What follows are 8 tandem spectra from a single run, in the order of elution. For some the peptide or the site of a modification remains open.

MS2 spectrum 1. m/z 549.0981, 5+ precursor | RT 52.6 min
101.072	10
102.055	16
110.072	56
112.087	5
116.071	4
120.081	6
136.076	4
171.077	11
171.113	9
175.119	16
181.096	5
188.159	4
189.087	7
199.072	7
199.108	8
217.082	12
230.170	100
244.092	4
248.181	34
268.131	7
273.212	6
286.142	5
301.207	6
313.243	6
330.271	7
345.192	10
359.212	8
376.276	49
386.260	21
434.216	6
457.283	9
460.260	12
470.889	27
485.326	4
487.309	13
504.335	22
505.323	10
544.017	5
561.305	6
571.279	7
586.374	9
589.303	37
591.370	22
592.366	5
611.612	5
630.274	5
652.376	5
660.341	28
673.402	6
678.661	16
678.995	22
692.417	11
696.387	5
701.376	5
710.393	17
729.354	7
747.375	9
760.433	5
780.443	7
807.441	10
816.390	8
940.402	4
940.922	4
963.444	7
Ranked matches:
  (+229.16)-ETEASSEVK(+229.16)PTSTQDTSQK(+229.16) isolated at M+1 [secure]
Elemental formula: C106[13C]12H197N26[15N]3O44 | Matched intensity: 51% | Bonds covered: 12 of 18 | Protein match: Complement factor I (CFI, A0A3Q1MIF4)
Matched peaks: 376.276 y1, 504.335 y2, 591.370 y3, 692.417 y4, 807.441 y5, 359.212 b1, 460.260 b2, 589.303 b3, 660.341 b4, 747.375 b5, 963.444 b7, 710.393 b9^2+, 487.309 y2-NH3, 729.354 b5-H2O, 816.390 b6-H2O, 701.376 b9-H2O^2+, 561.305 a3, 268.131 int(PTS-H2O), 286.142 int(PTS), 586.374 int(EVK(+229.16)), 630.274 int(PTSTQD), 101.072 Imm-Q, 102.055 Imm-E, 230.170 tag ion

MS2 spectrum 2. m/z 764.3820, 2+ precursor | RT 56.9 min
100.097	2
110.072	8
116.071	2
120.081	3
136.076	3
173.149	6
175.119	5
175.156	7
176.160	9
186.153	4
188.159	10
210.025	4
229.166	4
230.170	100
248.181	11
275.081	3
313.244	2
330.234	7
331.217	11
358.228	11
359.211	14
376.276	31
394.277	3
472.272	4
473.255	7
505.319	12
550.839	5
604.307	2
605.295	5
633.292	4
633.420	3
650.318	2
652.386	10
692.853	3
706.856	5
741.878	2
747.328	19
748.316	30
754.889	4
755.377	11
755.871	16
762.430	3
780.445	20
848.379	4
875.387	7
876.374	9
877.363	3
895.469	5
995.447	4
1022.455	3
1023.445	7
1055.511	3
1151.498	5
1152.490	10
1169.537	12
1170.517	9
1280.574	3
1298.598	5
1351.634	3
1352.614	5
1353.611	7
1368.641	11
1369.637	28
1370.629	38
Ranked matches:
  (+229.16)-Q(+0.98)NC(+57.02)DQFEK(+229.16) [uncertain]
  (+229.16)-QN(+0.98)C(+57.02)DQFEK(+229.16) [uncertain]
Too few site-determining ions to place the modification firmly.
Protein match: Albumin (ALB, P02769)
Matched peaks (best match): 376.276 y1, 505.319 y2, 652.386 y3, 780.445 y4, 895.469 y5, 1055.511 y6, 1169.537 y7, 359.211 b1, 473.255 b2, 633.292 b3, 748.316 b4, 876.374 b5, 1023.445 b6, 1152.490 b7, 762.430 y4-H2O, 331.217 a1, 605.295 a3, 848.379 a5, 995.447 a6, 755.377 parent-H2O^2+, 755.871 parent-NH3^2+, 120.081 Imm-F, 230.170 tag ion

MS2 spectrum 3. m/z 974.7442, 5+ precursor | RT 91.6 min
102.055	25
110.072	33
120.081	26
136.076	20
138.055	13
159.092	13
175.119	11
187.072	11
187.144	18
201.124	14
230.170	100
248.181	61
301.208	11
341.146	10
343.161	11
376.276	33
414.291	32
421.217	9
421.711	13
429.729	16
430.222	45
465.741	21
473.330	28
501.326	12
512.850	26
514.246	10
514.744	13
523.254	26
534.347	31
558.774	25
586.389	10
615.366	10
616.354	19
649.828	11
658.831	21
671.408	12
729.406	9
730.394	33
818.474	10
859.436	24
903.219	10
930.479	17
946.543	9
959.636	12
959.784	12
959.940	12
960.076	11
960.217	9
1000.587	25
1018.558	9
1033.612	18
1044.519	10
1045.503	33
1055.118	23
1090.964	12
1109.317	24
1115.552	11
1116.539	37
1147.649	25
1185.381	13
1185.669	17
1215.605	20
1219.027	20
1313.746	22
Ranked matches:
  (+229.16)-AISN(+0.98)NEADAVTLDGGLVYEAGLK(+229.16)PNNLK(+229.16)PVVAEFHGTK(+229.16) [favoured]
  (+229.16)-AISNN(+0.98)EADAVTLDGGLVYEAGLK(+229.16)PNNLK(+229.16)PVVAEFHGTK(+229.16) [outside chance]
Too few site-determining ions to place the modification firmly.
Protein match: Serotransferrin (TF, Q29443)
Matched peaks (best match): 376.276 y1, 534.347 y3, 671.408 y4, 818.474 y5, 1018.558 y7, 1313.746 y10, 1055.118 y15^2+, 903.219 y19^3+, 1000.587 y21^3+, 1033.612 y22^3+, 1109.317 y25^3+, 1147.649 y26^3+, 1219.027 y28^3+, 301.208 b1, 414.291 b2, 501.326 b3, 616.354 b4, 730.394 b5, 859.436 b6, 930.479 b7, 1045.503 b8, 1116.539 b9, 1215.605 b10, 473.330 a3, 187.072 int(AD), 201.124 int(IS), 343.161 int(LDGG), 102.055 Imm-E, 110.072 Imm-H, 120.081 Imm-F, 136.076 Imm-Y, 230.170 tag ion

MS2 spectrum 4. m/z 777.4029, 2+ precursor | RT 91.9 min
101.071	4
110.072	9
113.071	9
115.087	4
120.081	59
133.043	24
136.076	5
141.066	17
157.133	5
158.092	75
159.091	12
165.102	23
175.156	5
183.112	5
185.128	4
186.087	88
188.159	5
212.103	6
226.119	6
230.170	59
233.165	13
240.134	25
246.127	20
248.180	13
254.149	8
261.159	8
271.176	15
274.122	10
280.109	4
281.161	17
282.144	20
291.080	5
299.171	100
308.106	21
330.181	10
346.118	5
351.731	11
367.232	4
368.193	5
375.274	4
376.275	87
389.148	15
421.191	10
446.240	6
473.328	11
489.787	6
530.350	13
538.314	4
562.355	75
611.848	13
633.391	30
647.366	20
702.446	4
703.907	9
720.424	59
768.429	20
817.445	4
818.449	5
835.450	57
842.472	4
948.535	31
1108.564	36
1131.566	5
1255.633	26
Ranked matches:
  NALFC(+57.02)LDSAWK(+229.16) [secure]
Elemental formula: C68[13C]4H109N16[15N]O19S | Matched intensity: 77% | Bonds covered: 9 of 10 | Protein match: Alpha-2-macroglobulin (A2M, Q7SIH1)
Matched peaks: 376.275 y1, 562.355 y2, 633.391 y3, 720.424 y4, 835.450 y5, 948.535 y6, 1108.564 y7, 1255.633 y8, 186.087 b2, 299.171 b3, 446.240 b4, 817.445 y5-H2O, 281.161 b3-H2O, 282.144 b3-NH3, 158.092 a2, 271.176 a3, 157.133 int(AL-CO), 185.128 int(AL), 233.165 int(LF-CO), 246.127 int(C(+57.02)L-CO), 261.159 int(LF), 274.122 int(C(+57.02)L), 280.109 int(FC(+57.02)-CO), 308.106 int(FC(+57.02)), 389.148 int(C(+57.02)LD), 421.191 int(LFC(+57.02)), 120.081 Imm-F, 133.043 Imm-C(cam), 159.091 Imm-W, 230.170 tag ion

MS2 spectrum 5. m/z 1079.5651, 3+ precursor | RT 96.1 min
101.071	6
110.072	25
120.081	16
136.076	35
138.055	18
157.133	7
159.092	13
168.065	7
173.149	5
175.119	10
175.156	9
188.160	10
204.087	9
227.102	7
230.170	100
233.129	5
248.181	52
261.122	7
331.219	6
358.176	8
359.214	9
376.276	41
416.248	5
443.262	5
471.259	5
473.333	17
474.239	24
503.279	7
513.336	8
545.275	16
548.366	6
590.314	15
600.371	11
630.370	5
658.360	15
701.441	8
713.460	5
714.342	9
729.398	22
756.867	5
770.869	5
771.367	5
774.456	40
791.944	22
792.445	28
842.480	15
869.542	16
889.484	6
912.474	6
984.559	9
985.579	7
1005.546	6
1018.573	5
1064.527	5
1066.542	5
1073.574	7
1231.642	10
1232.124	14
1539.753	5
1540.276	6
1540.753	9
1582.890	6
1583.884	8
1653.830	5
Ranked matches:
  (+229.16)-EDALALYTSEAFSTN(+0.98)FK(+229.16)DPETAK(+229.16) [favoured]
Matched peaks: 376.276 y1, 548.366 y3, 774.456 y5, 889.484 y6, 359.214 b1, 474.239 b2, 545.275 b3, 658.360 b4, 729.398 b5, 842.480 b6, 1005.546 b7, 1232.124 b18^2+, 331.219 a1, 630.370 a4, 1073.574 parent-H2O^3+, 120.081 Imm-F, 136.076 Imm-Y, 230.170 tag ion

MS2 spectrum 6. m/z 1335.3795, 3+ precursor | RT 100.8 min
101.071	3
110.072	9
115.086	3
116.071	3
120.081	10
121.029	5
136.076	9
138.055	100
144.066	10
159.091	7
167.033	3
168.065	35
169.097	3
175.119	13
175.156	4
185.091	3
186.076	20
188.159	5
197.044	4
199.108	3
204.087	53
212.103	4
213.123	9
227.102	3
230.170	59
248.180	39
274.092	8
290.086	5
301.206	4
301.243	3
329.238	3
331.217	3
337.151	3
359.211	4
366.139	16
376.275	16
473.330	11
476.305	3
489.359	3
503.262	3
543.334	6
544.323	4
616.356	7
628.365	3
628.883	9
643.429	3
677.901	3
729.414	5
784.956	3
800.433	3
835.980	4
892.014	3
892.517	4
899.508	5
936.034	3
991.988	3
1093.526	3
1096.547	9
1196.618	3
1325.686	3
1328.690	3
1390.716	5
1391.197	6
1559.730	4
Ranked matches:
  (+229.16)-ESGPSLVK(+229.16)PSQTLSLTC(+57.02)TVSGFSLSSYDVGWVR isolated at M+1 [probable]
Elemental formula: C172[13C]8H286N42[15N]2O56S | Matched intensity: 24% | Bonds covered: 10 of 32
Matched peaks: 175.119 y1, 616.356 y5, 1559.730 y14, 359.211 b1, 503.262 b3, 800.433 b6, 899.508 b7, 628.883 b8^2+, 784.956 b11^2+, 892.014 b13^2+, 331.217 a1, 101.071 Imm-Q, 120.081 Imm-F, 136.076 Imm-Y, 159.091 Imm-W, 230.170 tag ion, 892.517 b13^2+ iso1

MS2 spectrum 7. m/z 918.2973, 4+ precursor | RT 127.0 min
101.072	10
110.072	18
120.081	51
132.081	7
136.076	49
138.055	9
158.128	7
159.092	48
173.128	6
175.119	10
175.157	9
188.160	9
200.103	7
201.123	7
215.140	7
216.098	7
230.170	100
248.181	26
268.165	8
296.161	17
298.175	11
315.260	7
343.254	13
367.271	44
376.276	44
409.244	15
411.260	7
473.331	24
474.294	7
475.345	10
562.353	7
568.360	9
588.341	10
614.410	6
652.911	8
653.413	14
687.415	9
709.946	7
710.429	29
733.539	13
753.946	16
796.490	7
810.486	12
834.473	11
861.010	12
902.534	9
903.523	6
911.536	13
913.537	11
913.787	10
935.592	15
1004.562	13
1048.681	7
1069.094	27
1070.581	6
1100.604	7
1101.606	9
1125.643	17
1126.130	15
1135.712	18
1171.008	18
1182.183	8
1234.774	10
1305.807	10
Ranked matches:
  (+229.16)-LMNVFLK(+229.16)DSITTWEILAVSLSDK(+229.16)K(+229.16) isolated at M+2 [secure]
Elemental formula: C158[13C]16H287N33[15N]4O45S | Matched intensity: 65% | Bonds covered: 21 of 23 | Protein match: Complement C3 (C3, Q2UVX4)
Matched peaks: 376.276 y1, 733.539 y2, 367.271 y2^2+, 935.592 y4, 1048.681 y5, 1135.712 y6, 568.360 y6^2+, 1234.774 y7, 1305.807 y8, 653.413 y8^2+, 709.946 y9^2+, 343.254 b1, 474.294 b2, 588.341 b3, 687.415 b4, 834.473 b5, 652.911 b7^2+, 710.429 b8^2+, 753.946 b9^2+, 810.486 b10^2+, 861.010 b11^2+, 911.536 b12^2+, 1004.562 b13^2+, 1069.094 b14^2+, 1125.643 b15^2+, 1182.183 b16^2+, 902.534 b12-H2O^2+, 315.260 a1, 913.537 parent-NH3^4+, 173.128 int(SI-CO), 201.123 int(SI), 215.140 int(IT), 120.081 Imm-F, 159.092 Imm-W, 230.170 tag ion, 913.787 parent-NH3^4+ iso1

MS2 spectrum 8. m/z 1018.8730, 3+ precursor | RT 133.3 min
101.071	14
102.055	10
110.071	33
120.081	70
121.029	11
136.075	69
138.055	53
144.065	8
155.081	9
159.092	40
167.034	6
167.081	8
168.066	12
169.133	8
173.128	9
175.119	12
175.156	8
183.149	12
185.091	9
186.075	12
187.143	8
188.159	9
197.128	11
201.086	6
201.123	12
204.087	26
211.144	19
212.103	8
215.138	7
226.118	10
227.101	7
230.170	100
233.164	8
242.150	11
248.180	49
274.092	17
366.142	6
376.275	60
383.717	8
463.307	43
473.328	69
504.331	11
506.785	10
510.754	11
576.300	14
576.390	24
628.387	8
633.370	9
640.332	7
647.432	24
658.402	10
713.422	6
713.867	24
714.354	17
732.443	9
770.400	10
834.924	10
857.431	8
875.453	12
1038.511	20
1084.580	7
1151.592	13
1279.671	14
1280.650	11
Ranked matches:
  (+229.16)-AIVDC(+57.02)SYLQFLEMYAEMLAISK(+229.16) isolated at M+1 [probable]
Elemental formula: C133[13C]8H223N27[15N]2O39S3 | Matched intensity: 41% | Bonds covered: 8 of 21 | Protein match: Phosphatidylinositol-glycan-specific phospholipase D (GPLD1, P80109)
Matched peaks: 376.275 y1, 463.307 y2, 576.390 y3, 647.432 y4, 628.387 b4, 875.453 b6, 1038.511 b7, 1151.592 b8, 770.400 b5-H2O, 857.431 b6-H2O, 101.071 Imm-Q, 102.055 Imm-E, 120.081 Imm-F, 136.075 Imm-Y, 230.170 tag ion

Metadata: Sample origin: Bos taurus. BCA protein assay; 35 µg protein reduced (DTT), alkylated (IAA), acetone-precipitated, trypsin-digested; TMT sixplex labelling with pooled internal standard; DDA LC-MS/MS on Q Exactive. Sample conditions: material: serum. The peptides come from proteins digested with trypsin. Instrument of acquisition: Q Exactive.